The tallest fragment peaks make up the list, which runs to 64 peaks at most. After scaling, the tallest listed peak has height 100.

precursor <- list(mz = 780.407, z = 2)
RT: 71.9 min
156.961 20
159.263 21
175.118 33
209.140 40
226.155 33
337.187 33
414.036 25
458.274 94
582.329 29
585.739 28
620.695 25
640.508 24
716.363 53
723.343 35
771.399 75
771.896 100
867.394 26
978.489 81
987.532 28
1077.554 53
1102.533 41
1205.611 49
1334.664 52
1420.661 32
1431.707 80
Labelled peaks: 175.118 y1+ | 226.155 b2+ | 337.187 b3-H2O+ | 458.274 y4+ | 582.329 b5+ | 716.363 y12++ | 771.399 p-H2O++ | 771.896 p-NH3++ | 978.489 y8+ | 987.532 b8+ | 1077.554 y9+ | 1102.533 b9+ | 1205.611 y10+ | 1334.664 y11+ | 1431.707 y12+
Leading candidate: KPEQVEYIDVSPR (confident, 99%)
Modified residues: none; Matched intensity: 75%; Bond coverage: 8 of 12; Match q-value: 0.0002; Organism: Aquifex aeolicus; Specificity: one end was not made by the enzyme; Order taken from the database: E6-I8, V10-P12

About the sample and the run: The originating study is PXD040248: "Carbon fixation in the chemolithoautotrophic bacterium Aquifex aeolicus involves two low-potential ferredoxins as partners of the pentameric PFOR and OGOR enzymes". The sample was obtained from Aquifex aeolicus. The sample: strain: VF5; material: cells; medium: SME mineral medium with thiosulfate under H2/CO2; time: late exponential phase; extract: total protein extract (5% SDS), S-Trap digestion. The peptides come from proteins digested with trypsin. The mass spectrometer used was Q Exactive, with HCD as the fragmentation method.